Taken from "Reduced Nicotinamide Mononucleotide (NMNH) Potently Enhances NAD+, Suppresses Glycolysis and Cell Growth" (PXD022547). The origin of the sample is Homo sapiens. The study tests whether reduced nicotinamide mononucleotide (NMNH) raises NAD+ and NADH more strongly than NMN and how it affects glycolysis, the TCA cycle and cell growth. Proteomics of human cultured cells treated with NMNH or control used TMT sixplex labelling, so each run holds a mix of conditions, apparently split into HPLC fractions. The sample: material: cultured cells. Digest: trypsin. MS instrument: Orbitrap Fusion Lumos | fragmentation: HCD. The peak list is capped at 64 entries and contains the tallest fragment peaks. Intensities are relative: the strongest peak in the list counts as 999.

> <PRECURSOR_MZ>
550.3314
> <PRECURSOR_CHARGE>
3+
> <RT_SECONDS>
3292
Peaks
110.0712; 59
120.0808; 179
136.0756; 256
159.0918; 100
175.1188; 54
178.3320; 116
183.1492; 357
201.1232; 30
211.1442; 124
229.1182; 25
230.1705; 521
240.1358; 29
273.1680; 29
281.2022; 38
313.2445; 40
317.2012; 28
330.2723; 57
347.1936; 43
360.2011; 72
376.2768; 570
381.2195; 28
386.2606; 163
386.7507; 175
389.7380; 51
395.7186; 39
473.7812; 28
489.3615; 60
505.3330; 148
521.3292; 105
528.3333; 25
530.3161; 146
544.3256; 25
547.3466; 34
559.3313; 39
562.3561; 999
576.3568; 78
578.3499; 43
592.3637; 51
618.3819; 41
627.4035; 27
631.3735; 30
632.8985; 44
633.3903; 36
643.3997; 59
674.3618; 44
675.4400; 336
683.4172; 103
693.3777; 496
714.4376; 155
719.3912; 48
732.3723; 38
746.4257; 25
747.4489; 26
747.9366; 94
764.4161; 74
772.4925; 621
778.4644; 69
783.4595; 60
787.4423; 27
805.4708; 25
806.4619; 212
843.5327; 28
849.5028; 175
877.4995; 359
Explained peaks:
- 376.2768: y1+ +K(+229.16)
- 562.3561: y2+ +W
- 675.4400: y3+ +L
- 772.4925: y4+ +P
- 386.7507: y4++
- 843.5327: y5+ +A
- 521.3292: b2+ +YK(+229.16)
- 578.3499: b3+ +G
- 693.3777: b4+ +D
- 347.1936: b4++
- 806.4619: b5+ +L
- 877.4995: b6+ +A
- 544.3256: b8++ +PL
- 273.1680: y2-NH3++
- 778.4644: a5+
- 849.5028: a6+
- 183.1492: internal PL-CO
- 201.1232: internal DL-CO
- 211.1442: internal PL
- 229.1182: internal DL
- 530.3161: internal K(+229.16)GD
- 643.3997: internal K(+229.16)GDL
- 136.0756: Imm-Y
- 159.0918: Imm-W
- 230.1705: cleaved tag
Peptide: YK(+229.16)GDLAPLWK(+229.16)
Estimated confidence: 0.99
Share of listed intensity explained: 72%
Cleavages seen: 8 of 9
Source protein: Regulator of nonsense transcripts 1 (UPF1, Q92900)